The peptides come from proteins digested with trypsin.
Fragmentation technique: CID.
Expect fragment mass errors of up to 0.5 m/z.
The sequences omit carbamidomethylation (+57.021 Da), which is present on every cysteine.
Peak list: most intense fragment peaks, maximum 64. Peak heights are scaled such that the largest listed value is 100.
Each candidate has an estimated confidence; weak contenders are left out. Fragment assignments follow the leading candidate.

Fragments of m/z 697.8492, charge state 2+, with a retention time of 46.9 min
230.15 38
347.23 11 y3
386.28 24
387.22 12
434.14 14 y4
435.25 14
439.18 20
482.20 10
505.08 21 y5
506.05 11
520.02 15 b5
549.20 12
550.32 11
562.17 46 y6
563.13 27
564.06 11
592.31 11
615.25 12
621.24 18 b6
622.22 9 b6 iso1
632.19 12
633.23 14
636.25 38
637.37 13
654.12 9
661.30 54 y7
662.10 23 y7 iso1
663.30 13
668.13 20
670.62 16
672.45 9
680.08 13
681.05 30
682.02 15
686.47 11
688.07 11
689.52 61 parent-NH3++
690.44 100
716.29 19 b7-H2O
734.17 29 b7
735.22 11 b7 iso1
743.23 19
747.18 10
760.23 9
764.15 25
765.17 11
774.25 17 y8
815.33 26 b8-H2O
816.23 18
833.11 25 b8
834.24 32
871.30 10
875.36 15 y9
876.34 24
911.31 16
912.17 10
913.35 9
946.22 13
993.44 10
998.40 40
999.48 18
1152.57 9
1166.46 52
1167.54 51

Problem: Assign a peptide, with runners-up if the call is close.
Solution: GGYEITIVGASDGR
Assignment confidence: 99%
Runners-up: none close

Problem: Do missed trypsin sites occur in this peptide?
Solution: Zero.

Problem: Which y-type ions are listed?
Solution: y3, y4, y5, y6, y7, y8 and y9.